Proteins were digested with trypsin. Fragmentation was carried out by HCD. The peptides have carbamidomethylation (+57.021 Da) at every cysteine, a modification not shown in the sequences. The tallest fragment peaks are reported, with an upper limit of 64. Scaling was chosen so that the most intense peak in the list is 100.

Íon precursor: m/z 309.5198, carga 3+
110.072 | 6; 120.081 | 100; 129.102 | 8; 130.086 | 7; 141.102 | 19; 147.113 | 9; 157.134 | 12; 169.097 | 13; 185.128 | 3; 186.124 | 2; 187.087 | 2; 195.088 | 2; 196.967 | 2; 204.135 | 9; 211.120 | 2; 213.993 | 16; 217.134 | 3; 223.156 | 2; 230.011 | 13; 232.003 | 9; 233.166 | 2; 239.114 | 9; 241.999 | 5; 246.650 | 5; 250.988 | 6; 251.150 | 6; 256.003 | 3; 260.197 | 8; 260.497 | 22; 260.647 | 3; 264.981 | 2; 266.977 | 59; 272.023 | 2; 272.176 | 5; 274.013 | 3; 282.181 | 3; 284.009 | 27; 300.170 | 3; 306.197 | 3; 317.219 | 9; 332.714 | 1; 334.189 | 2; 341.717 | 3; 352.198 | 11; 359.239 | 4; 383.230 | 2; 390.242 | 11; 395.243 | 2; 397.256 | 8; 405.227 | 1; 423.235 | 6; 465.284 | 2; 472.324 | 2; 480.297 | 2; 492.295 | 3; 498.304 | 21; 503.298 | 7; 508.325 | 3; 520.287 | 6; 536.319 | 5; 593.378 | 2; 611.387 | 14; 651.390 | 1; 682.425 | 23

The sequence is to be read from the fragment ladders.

The precursor sits at m/z 309.5198 with charge 3+, so the neutral mass is 925.538 Da.

y ladder, starting at 19.018 for water plus a proton, read from the C-terminus:
y1 147.113: +128.095 = K
y2 260.197: +113.084 = L/I
y3 397.256: +137.059 = H
y4 498.304: +101.048 = T
y5 611.387: +113.083 = L/I
y6 682.425: +71.038 = A
From the last y ion to the intact peptide (MH+): 244.12 = a gap that fits F + P, or L/I + M (order open)

Result: <gap 244.12>ALTHLK, incomplete where a mass is shown. I and L are not distinguished.

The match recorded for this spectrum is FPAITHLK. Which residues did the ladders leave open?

244.12 Da is FP, whose residues add up to 244.121.
Its calculated mass is 925.539 Da, and the precursor gives 925.538.

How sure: 0.99
Ion assignments:
| m/z | ion |
|---|---|
| 110.072 | immonium H |
| 120.081 | immonium F |
| 129.102 | y1-H2O |
| 130.086 | y1-NH3 |
| 147.113 | y1 |
| 217.134 | a2 |
| 260.197 | y2 |
| 260.497 | y7^3 |
| 282.181 | internal PAI |
| 306.197 | y5^2 |
| 332.714 | y6-H2O^2 |
| 334.189 | internal ITH-H2O |
| 341.717 | y6^2 |
| 352.198 | internal ITH |
| 383.230 | internal PAIT |
| 390.242 | y7^2 |
| 397.256 | y3 |
| 423.235 | internal AITH |
| 465.284 | internal ITHL |
| 480.297 | y4-H2O |
| 498.304 | y4 |
| 520.287 | internal PAITH |
| 593.378 | y5-H2O |
| 611.387 | y5 |
| 682.425 | y6 |